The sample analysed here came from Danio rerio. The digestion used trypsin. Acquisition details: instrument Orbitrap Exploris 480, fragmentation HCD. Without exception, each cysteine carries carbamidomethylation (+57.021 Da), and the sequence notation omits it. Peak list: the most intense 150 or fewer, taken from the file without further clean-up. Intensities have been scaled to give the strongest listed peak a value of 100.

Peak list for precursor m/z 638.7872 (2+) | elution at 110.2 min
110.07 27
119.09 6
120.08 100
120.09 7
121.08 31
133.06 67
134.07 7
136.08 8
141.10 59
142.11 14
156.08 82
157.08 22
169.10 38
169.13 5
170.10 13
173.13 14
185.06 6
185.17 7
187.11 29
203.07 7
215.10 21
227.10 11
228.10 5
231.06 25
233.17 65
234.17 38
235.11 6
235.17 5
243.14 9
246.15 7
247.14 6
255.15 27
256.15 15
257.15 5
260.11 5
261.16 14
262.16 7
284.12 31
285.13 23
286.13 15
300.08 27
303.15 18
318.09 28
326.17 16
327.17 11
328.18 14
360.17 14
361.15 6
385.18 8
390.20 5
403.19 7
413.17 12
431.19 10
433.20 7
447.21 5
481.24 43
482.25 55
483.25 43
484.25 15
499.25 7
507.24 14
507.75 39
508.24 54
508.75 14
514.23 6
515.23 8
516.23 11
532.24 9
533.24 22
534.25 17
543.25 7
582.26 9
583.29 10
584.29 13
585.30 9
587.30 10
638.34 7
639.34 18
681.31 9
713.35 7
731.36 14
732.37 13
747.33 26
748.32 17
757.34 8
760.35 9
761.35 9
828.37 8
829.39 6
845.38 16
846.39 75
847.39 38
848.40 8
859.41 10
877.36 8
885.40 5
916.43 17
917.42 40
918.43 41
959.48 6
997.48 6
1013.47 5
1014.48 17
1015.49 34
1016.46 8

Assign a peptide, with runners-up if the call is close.
DDSIVCNIGHF (firm)

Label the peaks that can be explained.
110.07 is imm. H; 120.08 is imm. F; 203.07 is a2; 231.06 is b2; 300.08 is b3-H2O; 303.15 is y2; 318.09 is b3; 360.17 is y3; 413.17 is b4-H2O; 587.30 is y5; 747.33 is y6; 846.39 is y7; 847.39 is y7 iso1; 848.40 is y7 iso2; 959.48 is y8

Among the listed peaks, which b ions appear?
b2 and b3.

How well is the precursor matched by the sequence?
The calculated m/z equals 638.7850; accordingly, the error equals +3.5 ppm.

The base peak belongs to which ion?
The ion observed at m/z 120.08 is imm. F. It represents the immonium ion of phenylalanine.